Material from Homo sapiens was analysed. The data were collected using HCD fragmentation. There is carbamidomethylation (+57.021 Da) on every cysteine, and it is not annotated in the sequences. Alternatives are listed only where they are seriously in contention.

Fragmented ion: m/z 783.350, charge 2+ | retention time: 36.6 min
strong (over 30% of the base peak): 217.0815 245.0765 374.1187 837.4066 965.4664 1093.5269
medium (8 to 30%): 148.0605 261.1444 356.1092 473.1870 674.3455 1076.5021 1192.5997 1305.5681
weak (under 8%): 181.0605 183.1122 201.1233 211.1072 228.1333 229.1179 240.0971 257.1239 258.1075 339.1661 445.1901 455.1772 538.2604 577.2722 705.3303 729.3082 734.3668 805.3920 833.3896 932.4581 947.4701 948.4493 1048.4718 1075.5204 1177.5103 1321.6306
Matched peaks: 148.06 y(1), 201.12 internal EV-CO, 211.11 internal EV-H2O, 217.08 a(2), 228.13 internal VQ, 229.12 internal EV, 240.10 internal EQ-H2O, 245.08 b(2), 257.12 internal QQ, 258.11 internal EQ, 261.14 y(2), 356.11 b(3)-H2O, 374.12 b(3), 445.19 a(4), 455.18 b(4)-H2O, 473.19 b(4), 538.26 y(8)-H2O++, 577.27 internal QYRE, 674.35 y(5), 729.31 b(6), 837.41 y(6), 948.45 y(7)-NH3, 965.47 y(7), 1048.47 b(8), 1075.52 y(8)-H2O, 1076.50 y(8)-NH3, 1093.53 y(8), 1177.51 b(9), 1192.60 y(9), 1305.57 b(10), 1321.63 y(10)
Best hit: DEEVQQYREQLE [90%]
Mods: none | Formula: C65H100N18O27 | Calculated mass: 1564.7005 Da | Explained intensity: 93% | Backbone bonds with an ion: 10 of 11 | Taxon: Homo sapiens | Measured neutral mass: 1564.685 Da